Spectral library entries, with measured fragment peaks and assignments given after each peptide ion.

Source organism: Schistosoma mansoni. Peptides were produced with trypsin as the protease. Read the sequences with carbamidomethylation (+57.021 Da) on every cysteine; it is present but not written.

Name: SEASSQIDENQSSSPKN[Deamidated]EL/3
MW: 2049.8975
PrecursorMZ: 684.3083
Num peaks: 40
154.050 117
159.077 135 int(AS)
171.076 132
175.119 64
189.088 483 a2
198.087 42 int(SQ-H2O)
198.353 155
199.072 72 b2-H2O
216.098 161 int(SQ)
217.082 779 b2
226.083 89
226.155 395 int(PK)
243.109 49 int(NQ)
245.077 155 int(DE)
288.119 237 b3
341.183 105 int(PKN[Deamidated])
357.140 47 b4-H2O
359.120 50 int(DEN)
375.151 48 b4
442.231 52
444.173 68 b5-H2O
470.226 128 int(PKN[Deamidated]E)
487.248 67
504.267 97 y4
572.231 49 b6-H2O
583.308 49 y5-H2O
601.321 999 y5
644.295 42
688.351 235 y6
703.329 55 b7
775.384 311 y7
862.418 446 y8
902.389 59
973.438 134
985.488 48
1020.551 48
1310.872 43
1331.568 66 y12-NH3
1615.892 85
1695.669 47
Confidence: 0.95